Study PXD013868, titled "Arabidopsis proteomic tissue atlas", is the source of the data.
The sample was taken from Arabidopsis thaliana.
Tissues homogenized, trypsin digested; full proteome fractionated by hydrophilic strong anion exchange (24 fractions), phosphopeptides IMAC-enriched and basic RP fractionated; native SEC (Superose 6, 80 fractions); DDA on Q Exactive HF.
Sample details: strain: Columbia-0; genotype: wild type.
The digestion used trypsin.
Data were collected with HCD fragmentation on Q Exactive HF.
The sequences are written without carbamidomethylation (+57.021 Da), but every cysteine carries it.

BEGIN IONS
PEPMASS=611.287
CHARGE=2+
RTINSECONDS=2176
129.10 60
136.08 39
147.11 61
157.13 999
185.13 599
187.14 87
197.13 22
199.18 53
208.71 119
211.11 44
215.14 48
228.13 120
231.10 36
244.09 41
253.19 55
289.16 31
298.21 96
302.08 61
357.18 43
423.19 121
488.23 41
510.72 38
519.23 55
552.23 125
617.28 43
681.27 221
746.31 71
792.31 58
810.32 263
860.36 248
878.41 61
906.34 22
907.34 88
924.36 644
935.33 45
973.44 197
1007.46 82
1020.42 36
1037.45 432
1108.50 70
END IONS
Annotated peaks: {"147.11": "y1", "423.19": "y3", "552.23": "y4", "681.27": "y5", "810.32": "y6", "924.36": "y7", "1037.45": "y8", "519.23": "y8++", "185.13": "b2", "298.21": "b3", "129.10": "y1-H2O", "488.23": "y4-CH4SO", "792.31": "y6-H2O", "860.36": "y7-CH4SO", "907.34": "y7-NH3", "973.44": "y8-CH4SO", "1020.42": "y8-NH3", "510.72": "y8-NH3++", "157.13": "a2", "228.13": "IN internal", "244.09": "NE internal", "357.18": "INE internal"}
Leading candidate: AIINEEEM[Oxidation]EK (high)
Mods: oxidation on M8
Monoisotopic mass: 1220.5595 Da
Explained intensity: 82%
Bond coverage: 7 of 9
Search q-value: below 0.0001
Order not fixed by the main ion series: A1-I2, M8-E9
Apparently also in the isolation window: ITEGESITEDK (2+), giving b2 215.14, b6 617.28, y8 878.41, y9 1007.46, y10 1108.50